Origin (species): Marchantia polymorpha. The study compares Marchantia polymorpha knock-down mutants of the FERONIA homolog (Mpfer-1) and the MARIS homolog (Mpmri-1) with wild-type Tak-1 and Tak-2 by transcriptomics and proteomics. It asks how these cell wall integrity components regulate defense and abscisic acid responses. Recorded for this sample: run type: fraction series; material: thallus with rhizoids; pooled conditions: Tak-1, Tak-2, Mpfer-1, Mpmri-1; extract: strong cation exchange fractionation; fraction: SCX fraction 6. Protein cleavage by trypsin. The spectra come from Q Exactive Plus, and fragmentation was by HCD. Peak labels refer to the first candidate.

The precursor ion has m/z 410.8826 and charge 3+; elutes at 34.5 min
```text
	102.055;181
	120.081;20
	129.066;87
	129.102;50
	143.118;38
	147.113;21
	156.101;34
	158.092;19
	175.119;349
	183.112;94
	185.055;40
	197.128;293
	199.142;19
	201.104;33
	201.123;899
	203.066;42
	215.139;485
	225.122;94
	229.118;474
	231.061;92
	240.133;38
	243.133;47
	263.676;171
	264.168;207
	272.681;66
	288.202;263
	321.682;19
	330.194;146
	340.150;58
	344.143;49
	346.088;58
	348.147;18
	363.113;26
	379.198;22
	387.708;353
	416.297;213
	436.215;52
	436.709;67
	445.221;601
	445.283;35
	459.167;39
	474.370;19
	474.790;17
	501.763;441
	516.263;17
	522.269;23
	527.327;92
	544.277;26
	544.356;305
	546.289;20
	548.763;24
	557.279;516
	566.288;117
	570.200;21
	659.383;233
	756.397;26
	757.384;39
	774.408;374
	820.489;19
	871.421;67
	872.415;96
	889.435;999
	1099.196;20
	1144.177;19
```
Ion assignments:
- y1, 175.119
- y2, 288.202
- y3, 416.297
- y4, 544.356
- y4²⁺, 272.681
- y5, 659.383
- y5²⁺, 330.194
- y6, 774.408
- y6²⁺, 387.708
- y7, 889.435
- y7²⁺, 445.221
- y8²⁺, 501.763
- y9²⁺, 566.288
- b2, 229.118
- y1-NH3, 158.092
- y4-NH3, 527.327
- y4-NH3²⁺, 264.168
- y5-NH3²⁺, 321.682
- y6-H2O, 756.397
- y6-NH3, 757.384
- y6-NH3²⁺, 379.198
- y7-H2O, 871.421
- y7-NH3, 872.415
- y7-H2O²⁺, 436.215
- y7-NH3²⁺, 436.709
- y9-H2O²⁺, 557.279
- a2, 201.123
- internal-DD-CO, 203.066
- internal-EI-CO, 215.139
- internal-EI-H2O, 225.122
- internal-DD, 231.061
- internal-EI, 243.133
- internal-IDD, 344.143
- internal-DDD, 346.088
- imm(E), 102.055
Best match: VEIDDDQKLR - 99%
PTMs: none
Chemical formula: C51H87N15O20
Theoretical neutral mass: 1229.6252 Da
Precursor error: +0.6 ppm
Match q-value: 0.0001